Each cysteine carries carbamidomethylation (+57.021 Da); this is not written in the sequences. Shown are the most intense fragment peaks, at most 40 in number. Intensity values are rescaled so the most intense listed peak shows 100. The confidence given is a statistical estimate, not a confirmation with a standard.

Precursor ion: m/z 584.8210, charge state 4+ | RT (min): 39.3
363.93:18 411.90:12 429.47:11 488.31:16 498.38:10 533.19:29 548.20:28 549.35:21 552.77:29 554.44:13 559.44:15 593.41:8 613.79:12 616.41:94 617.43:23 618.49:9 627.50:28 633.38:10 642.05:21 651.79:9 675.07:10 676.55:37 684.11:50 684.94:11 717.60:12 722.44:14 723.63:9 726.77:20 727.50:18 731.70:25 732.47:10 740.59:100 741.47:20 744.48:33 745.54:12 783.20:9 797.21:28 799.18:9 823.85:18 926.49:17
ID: ERPDLEGEKQALILQGAANKR 0.99
Mods: none
Chemical formula: C99H170N32O33
Error: -2.5 ppm
Explained intensity: 57%
Backbone bonds with an ion: 11 of 20
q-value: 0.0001
Source protein: Dynein axonemal heavy chain 7 (DNAH7, A0A8V0Y8G8)
Order not fixed by the main ion series: E1-D4, L5-E6, G7-E8, Q10-A11, A18-R21
Ion assignments: 429.47 y8++, 488.31 y4+, 498.38 b4+, 559.44 y5+, 593.41 b5-H2O+ or b16+++, 616.41 y6+, 617.43 y6+ iso1, 627.50 b11++, 642.05 y12++, 675.07 b12-H2O++, 684.11 b12++, 722.44 b6-H2O+, 740.59 b13++, 744.48 y7+, 745.54 y7+ iso1, 797.21 b14++, 799.18 y15++, 926.49 b8+

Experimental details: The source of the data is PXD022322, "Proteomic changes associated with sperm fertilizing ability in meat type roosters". Source species: Gallus gallus. Experimental condition: material: spermatozoa. The digest was prepared with trypsin. The spectra were recorded on LTQ Orbitrap Velos. Expect fragment mass errors of up to 0.5 m/z.